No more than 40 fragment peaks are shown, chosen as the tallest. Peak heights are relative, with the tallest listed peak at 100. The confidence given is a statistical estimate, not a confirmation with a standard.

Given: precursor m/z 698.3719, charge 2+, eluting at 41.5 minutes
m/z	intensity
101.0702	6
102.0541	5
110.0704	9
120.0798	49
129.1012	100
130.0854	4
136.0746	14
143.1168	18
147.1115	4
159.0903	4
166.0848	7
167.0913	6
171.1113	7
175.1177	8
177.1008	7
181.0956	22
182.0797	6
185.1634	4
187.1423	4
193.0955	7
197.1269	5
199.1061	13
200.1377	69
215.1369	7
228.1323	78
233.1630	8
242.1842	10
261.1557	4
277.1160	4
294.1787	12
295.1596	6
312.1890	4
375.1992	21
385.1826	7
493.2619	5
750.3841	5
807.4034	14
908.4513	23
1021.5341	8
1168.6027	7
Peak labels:
- y1, 175.1177
- y8, 750.3841
- y9, 807.4034
- y10, 908.4513
- y11, 1021.5341
- y12, 1168.6027
- b2, 228.1323
- b3, 375.1992
- a1, 129.1012
- a2, 200.1377
- GI-CO internal, 143.1168
- GI internal, 171.1113
- IT-CO internal, 187.1423
- IT-H2O internal, 197.1269
- IT internal, 215.1369
- FI-CO internal, 233.1630
- FI internal, 261.1557
- Imm-F, 120.0798
Suggested sequence: (cam)-VAFITGGGSGIGFR
P(correct): 0.40
Lower-ranked matches: another sequence or form [0.60]

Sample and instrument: Cleavage enzyme: trypsin. Peptide fragmentation: HCD.